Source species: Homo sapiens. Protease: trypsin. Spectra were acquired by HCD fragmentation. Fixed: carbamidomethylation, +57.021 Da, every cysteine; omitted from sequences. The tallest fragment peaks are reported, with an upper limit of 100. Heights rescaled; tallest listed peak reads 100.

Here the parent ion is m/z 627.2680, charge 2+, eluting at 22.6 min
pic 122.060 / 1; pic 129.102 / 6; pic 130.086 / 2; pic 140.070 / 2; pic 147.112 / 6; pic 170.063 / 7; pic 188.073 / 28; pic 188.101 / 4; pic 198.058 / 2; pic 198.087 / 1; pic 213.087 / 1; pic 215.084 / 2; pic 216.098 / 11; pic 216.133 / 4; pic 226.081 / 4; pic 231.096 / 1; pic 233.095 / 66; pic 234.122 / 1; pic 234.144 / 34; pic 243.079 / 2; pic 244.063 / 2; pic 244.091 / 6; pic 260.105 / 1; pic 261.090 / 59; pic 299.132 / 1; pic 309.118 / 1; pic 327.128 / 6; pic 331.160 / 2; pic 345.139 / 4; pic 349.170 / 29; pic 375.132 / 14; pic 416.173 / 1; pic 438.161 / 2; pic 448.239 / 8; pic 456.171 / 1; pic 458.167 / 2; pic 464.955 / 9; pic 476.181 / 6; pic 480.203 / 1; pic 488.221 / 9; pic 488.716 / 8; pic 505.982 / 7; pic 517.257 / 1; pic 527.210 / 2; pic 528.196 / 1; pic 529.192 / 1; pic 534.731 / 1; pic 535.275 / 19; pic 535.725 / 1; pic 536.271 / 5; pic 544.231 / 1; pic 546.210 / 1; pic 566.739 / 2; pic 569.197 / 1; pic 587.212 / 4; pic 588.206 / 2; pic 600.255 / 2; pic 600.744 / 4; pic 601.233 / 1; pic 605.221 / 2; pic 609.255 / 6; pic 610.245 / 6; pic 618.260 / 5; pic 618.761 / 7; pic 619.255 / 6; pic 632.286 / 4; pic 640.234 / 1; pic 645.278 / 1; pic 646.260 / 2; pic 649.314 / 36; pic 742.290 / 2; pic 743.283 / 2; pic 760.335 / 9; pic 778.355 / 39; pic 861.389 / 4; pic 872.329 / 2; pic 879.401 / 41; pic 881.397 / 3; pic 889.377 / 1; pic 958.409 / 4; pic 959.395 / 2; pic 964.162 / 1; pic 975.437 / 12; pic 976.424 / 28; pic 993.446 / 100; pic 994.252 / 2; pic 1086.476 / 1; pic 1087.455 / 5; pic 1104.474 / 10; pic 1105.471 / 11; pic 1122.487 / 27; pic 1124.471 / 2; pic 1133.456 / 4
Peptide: MENTENSVDSK (99%)
Mods: none | Molecular formula: C48H80N14O23S | Calculated mass: 1252.5241 Da | Cleavages seen: 10 of 10 | Source protein: Caspase-3 (CASP3, P42574) | Protein positions: 1-11 | Residues the ladder does not order: none
Annotated peaks:
y1 147.112
y2 234.144
y3 349.170
y4 448.239
y5 535.275
y6 649.314
y7 778.355
y8 879.401
y9 993.446
y10 1122.487
b2 261.090
b3 375.132
b4 476.181
b5 605.221
y1-H2O 129.102
y1-NH3 130.086
y2-H2O 216.133
y3-H2O 331.160
y5-H2O 517.257
y6-NH3 632.286
y8-H2O 861.389
y9-H2O 975.437
y9-NH3 976.424
y9-H2O++ 488.221
y9-NH3++ 488.716
y10-H2O 1104.474
y10-NH3 1105.471
b2-H2O 243.079
b4-H2O 458.167
b5-H2O 587.212
a2 233.095
prec-H2O++ 618.260
NT-CO internal 188.101
NT-H2O internal 198.087
TE-H2O internal 213.087
NT internal 216.098
EN-H2O internal 226.081
TE internal 231.096
EN internal 244.091
ENT-H2O internal 327.128
ENT internal 345.139
NSVD internal 416.173
prec-H2O++ M+1 618.761